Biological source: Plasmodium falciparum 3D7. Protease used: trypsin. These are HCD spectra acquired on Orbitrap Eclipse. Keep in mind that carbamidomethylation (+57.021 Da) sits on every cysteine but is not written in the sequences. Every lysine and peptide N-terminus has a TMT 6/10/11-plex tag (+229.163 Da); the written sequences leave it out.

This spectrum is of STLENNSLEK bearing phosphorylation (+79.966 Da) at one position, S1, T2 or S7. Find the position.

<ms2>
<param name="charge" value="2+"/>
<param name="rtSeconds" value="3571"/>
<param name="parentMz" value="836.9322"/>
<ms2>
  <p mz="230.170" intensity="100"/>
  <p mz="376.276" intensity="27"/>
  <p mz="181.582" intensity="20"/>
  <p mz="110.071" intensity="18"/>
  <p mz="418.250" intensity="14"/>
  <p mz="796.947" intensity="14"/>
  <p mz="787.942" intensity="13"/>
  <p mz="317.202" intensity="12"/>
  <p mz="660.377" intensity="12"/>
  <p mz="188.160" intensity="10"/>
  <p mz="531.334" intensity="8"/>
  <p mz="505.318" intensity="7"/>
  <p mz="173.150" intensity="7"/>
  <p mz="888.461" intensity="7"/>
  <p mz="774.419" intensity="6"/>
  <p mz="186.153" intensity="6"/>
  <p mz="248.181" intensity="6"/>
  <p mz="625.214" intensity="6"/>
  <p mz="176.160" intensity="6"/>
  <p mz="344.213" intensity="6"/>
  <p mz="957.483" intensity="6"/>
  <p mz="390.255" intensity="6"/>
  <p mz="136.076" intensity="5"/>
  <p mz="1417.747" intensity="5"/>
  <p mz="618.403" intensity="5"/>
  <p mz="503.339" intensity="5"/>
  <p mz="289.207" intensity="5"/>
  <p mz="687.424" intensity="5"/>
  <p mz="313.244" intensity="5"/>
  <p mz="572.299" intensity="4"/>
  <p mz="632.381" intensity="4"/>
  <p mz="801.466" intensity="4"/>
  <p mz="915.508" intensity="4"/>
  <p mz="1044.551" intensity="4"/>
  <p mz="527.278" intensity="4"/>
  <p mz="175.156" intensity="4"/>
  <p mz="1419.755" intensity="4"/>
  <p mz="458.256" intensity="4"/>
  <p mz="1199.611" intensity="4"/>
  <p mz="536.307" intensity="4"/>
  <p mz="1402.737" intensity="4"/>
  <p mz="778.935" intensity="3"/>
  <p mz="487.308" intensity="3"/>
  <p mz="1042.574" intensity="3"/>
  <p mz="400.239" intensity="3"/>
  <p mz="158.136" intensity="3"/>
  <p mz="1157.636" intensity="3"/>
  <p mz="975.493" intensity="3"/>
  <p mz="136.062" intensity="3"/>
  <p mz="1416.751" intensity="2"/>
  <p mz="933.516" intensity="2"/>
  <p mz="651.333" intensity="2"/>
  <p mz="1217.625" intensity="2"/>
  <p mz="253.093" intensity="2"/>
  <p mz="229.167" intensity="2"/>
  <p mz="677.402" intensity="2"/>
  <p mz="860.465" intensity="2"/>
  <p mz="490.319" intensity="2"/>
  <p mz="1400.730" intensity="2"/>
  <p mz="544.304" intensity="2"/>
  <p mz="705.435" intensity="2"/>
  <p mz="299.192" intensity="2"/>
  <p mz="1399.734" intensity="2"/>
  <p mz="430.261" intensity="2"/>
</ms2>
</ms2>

The ion evidence from b2 at 418.250, b3 at 531.334 and b4 at 660.377 matches a modified S7 and not a modification on T2. Fits S7, not S1: b1 at 317.202, b2 at 418.250 and b4 at 660.377. Position of the modification: S7. Written out: STLENNS[+79.9663]LEK.

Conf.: 99%
Marked peaks: 376.276 -> y1; 505.318 -> y2; 618.403 -> y3; 317.202 -> b1; 418.250 -> b2; 531.334 -> b3; 660.377 -> b4; 774.419 -> b5; 888.461 -> b6; 487.308 -> y2-H2O; 687.424 -> y4-H3PO4; 801.466 -> y5-H3PO4; 915.508 -> y6-H3PO4; 458.256 -> y6-H3PO4 2+; 1044.551 -> y7-H3PO4; 1157.636 -> y8-H3PO4; 400.239 -> b2-H2O; 957.483 -> b7-H3PO4; 1199.611 -> b9-H3PO4; 289.207 -> a1; 390.255 -> a2; 503.339 -> a3; 632.381 -> a4; 860.465 -> a6; 787.942 -> parent-H3PO4 2+; 230.170 -> tag ion